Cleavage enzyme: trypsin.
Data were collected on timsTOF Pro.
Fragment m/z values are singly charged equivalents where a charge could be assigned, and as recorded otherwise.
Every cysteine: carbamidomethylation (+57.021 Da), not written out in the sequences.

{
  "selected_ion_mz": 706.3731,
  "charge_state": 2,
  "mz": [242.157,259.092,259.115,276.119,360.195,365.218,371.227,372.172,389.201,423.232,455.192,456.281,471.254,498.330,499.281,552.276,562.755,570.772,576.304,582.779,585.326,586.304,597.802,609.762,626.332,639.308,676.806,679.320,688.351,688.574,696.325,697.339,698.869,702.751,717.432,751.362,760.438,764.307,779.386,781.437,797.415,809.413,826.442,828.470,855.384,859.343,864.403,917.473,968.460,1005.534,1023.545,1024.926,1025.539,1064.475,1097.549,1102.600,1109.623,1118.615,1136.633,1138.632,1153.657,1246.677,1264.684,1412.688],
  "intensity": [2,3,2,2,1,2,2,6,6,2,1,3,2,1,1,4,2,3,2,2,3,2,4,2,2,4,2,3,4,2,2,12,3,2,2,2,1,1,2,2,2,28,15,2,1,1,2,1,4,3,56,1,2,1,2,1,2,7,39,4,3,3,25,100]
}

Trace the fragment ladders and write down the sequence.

The uncharged mass of the precursor at m/z 706.3731 (2+) is 1410.732 Da.

y ladder from the C-terminus, baseline water + proton = 19.018:
y2 276.119: +257.101 = a gap (could be A + W, or C(+57.02) + P, or E + Q, in either order)
y3 389.201: +113.082 = L/I
y? 1102.600: +713.399 = a gap of unknown composition
Last y -> MH+ (whole peptide): 309.14 = a gap of unknown composition

b fragments, read from the N-terminus, starting with one proton (1.007):
b? 423.232: +422.225 = a gap of unknown composition
b? 552.276: +129.044 = E
b? 639.308: +87.032 = S
b? 696.325: +57.017 = G
b? 809.413: +113.088 = L/I
b? 1023.545: +214.132 = a gap (could be L/I + T, in either order)
b? 1136.633: +113.088 = L/I
b? 1264.684: +128.051 = Q
Subtract the last b ion from the whole peptide (MH+, less water): 129.04 = E

Given the precursor mass, the b ion at 423.232 and the y ion at 1102.600 break bonds that are 113.09 apart: L/I

These singly charged ions give only part of the sequence: <gap 309.14>LESGL<gap 214.132>LQE. Each L may be isoleucine.

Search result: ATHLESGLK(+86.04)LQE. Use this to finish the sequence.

The gap of 309.14 is ATH, calculated 309.144.
The gap of 214.132 is K(+86.04), calculated 214.132.
The whole peptide comes to 1410.735 Da, against 1410.732 measured.

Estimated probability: 0.90
Annotated peaks: 276.119 [y2], 389.201 [y3], 1102.600 [y9], 423.232 [b4], 552.276 [b5], 639.308 [b6], 696.325 [b7], 809.413 [b8], 1023.545 [b9], 1136.633 [b10], 1264.684 [b11], 259.092 [y2-NH3], 372.172 [y3-NH3], 585.326 [y4-H2O], 586.304 [y4-NH3], 1005.534 [b9-H2O], 1118.615 [b10-H2O], 1246.677 [b11-H2O], 456.281 [K(+86.04)LQ internal], 498.330 [GLK(+86.04)L internal]